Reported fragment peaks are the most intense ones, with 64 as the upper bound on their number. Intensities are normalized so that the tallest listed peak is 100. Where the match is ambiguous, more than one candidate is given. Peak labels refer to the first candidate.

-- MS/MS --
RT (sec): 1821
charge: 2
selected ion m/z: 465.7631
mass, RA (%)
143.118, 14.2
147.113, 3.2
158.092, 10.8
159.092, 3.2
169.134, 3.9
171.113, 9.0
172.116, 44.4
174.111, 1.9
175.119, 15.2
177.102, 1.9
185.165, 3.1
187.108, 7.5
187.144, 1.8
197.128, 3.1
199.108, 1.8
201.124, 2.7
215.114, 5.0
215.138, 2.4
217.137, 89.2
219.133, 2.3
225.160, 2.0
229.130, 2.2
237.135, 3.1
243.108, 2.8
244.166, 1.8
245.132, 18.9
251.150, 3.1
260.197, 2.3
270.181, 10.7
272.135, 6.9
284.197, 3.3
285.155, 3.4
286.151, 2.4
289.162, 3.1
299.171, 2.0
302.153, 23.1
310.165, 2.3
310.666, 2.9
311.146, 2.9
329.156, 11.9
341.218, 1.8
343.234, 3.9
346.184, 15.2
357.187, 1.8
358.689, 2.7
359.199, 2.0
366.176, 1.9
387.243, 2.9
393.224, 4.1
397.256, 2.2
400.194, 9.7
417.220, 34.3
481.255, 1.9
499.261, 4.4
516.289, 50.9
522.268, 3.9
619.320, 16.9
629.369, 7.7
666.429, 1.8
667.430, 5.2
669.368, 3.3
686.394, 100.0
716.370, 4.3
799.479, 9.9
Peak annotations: 175.119 y1+ +R, 289.162 y3+ +GG, 346.184 y4+ +G, 417.220 y5+ +A, 516.289 y6+ +V, 629.369 y7+ +I, 686.394 y8+ +G, 799.479 y9+ +I, 245.132 b2+ +MI, 302.153 b3+ +G, 158.092 y1-NH3+, 215.114 y2-NH3+, 272.135 y3-NH3+, 329.156 y4-NH3+, 400.194 y5-NH3+, 499.261 y6-NH3+, 669.368 y8-NH3+, 217.137 a2+, 143.118 IG-CO internal, 171.113 IG internal, 243.108 AGGG internal, 270.181 GIV internal, 284.197 IGI internal, 285.155 VAGG internal, 341.218 GIVA internal
Top candidate: MIGIVAGGGR (confidence 0.99)
Modified residues: none
Mass error: -0.0 ppm
Intensity explained: 74%
Bond coverage: 8 of 9
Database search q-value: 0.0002
Taxon: Madurella mycetomatis
Observed mass: 929.512 Da
Specificity: one end was not made by the enzyme

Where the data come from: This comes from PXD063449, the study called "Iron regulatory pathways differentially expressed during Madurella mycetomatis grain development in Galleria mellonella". The sample derives from Madurella mycetomatis. The sample: strain: MM55; material: mycelia; treatment: iron limitation; time: 7 days; medium: iron-deplete yeast nitrogen base with glucose and glutamine, pH 6.5; extract: SDS lysate, FASP tryptic digest. Peptides were generated by digestion with trypsin. The spectra come from Q Exactive, and fragmentation was by HCD.